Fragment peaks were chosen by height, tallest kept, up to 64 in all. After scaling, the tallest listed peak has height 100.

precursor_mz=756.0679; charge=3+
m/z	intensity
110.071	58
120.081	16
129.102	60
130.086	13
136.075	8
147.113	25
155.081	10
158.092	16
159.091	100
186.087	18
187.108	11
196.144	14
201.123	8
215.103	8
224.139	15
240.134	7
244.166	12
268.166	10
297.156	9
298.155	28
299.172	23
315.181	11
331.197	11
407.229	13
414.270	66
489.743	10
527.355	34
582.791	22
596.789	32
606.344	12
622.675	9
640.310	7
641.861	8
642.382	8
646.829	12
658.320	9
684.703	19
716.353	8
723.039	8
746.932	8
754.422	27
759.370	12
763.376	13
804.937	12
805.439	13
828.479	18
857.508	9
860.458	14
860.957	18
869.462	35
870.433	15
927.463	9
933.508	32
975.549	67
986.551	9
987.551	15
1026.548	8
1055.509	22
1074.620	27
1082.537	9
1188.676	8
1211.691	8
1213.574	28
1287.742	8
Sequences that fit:
1. VDWKETPQAHVFSVDLPGLK - 0.99
Modifications: none | Calculated mass: 2265.1794 Da | Error: +1.1 ppm | Matched intensity: 73% | Bond coverage: 16 of 19 | Source protein: Uncharacterized protein (LOC100500307, A0A0R0L186) | Order not shown by the fragments: P7-Q8, P17-L19
Marked peaks: {"110.071": "imm. H", "120.081": "imm. F", "129.102": "y1-H2O", "130.086": "y1-NH3", "147.113": "y1", "155.081": "internal PG", "159.091": "imm. W", "187.108": "a2", "215.103": "b2", "268.166": "internal LPG", "297.156": "internal PQA", "315.181": "internal WK", "414.270": "y4", "527.355": "y5", "596.789": "b10++", "606.344": "y11++", "622.675": "y17+++", "640.310": "b5-H2O", "641.861": "y12++", "642.382": "y6", "658.320": "b5", "684.703": "y18+++", "723.039": "y19+++", "754.422": "y14++", "759.370": "b6", "763.376": "b13++", "804.937": "y15++", "805.439": "y15++ iso1", "828.479": "y8", "860.458": "y16-H2O++", "860.957": "y16-NH3++", "869.462": "y16++", "870.433": "b15++", "933.508": "y17++", "975.549": "y9", "1026.548": "y18++", "1055.509": "b9", "1074.620": "y10", "1211.691": "y11"}

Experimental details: Sample conditions: organism: Glycine max; material: soybean protein isolate; extract: alkaline extraction, acid precipitation, soluble at pH 7.2, ultrafiltration 3 kDa. The sample was digested using trypsin. Fragmentation by HCD; spectra measured on Orbitrap Exploris 480.